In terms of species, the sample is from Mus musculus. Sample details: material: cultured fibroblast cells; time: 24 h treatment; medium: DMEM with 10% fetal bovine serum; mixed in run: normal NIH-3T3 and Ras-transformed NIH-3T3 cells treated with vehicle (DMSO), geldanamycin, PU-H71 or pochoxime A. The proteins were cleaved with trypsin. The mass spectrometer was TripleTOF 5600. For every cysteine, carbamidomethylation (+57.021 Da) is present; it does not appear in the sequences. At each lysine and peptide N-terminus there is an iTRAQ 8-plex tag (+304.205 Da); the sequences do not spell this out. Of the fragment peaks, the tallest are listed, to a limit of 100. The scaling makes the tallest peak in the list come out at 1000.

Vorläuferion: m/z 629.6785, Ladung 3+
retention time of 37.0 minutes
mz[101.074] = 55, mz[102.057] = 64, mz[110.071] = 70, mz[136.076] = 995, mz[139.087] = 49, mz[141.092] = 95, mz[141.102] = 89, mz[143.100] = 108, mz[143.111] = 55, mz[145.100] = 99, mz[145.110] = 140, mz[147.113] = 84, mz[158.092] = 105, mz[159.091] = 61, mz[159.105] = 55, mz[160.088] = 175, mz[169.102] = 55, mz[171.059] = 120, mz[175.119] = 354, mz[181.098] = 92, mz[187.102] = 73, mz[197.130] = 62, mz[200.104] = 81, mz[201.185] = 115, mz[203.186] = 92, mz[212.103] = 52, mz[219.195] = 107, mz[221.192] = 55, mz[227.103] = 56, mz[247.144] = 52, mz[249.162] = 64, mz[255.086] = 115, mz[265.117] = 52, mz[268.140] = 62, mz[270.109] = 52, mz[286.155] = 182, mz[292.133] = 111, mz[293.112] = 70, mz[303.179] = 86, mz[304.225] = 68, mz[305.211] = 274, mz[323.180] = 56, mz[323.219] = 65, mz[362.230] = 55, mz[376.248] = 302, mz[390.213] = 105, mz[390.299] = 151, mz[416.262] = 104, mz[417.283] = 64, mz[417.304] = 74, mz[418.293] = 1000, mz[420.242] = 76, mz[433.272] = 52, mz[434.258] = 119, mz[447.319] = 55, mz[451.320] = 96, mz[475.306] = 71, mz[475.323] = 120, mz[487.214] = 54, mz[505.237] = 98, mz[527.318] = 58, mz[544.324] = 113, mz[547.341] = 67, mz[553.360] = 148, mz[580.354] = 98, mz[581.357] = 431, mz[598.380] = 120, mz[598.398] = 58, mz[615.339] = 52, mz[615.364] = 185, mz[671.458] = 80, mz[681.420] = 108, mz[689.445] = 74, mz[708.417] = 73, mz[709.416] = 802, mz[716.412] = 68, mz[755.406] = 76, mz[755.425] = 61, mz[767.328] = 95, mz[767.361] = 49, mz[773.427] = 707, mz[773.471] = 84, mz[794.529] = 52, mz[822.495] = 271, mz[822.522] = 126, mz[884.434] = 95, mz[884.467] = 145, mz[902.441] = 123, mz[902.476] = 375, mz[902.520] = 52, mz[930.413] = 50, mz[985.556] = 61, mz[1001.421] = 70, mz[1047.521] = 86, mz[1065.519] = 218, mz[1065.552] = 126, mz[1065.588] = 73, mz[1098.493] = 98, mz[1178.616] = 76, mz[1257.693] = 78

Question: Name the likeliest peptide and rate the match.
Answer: IYQIYEGTAQIQR (firm)

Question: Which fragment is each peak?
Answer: 136.076 = imm. Y, 158.092 = y1-NH3, 175.119 = y1, 200.104 = internal-AQ, 265.117 = internal-YE-CO, 286.155 = y2-NH3, 293.112 = internal-YE, 303.179 = y2, 305.211 = cleaved tag, 390.299 = a1, 416.262 = y3, 418.293 = b1, 544.324 = y4, 553.360 = a2, 581.357 = b2, 615.364 = y5, 681.420 = a3, 709.416 = b3, 716.412 = y6, 755.425 = y7-H2O, 773.427 = y7, 822.495 = b4, 884.467 = y8-H2O, 902.476 = y8, 985.556 = b5, 1047.521 = y9-H2O, 1065.519 = y9, 1178.616 = y10

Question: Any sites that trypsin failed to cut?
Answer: No missed cleavages.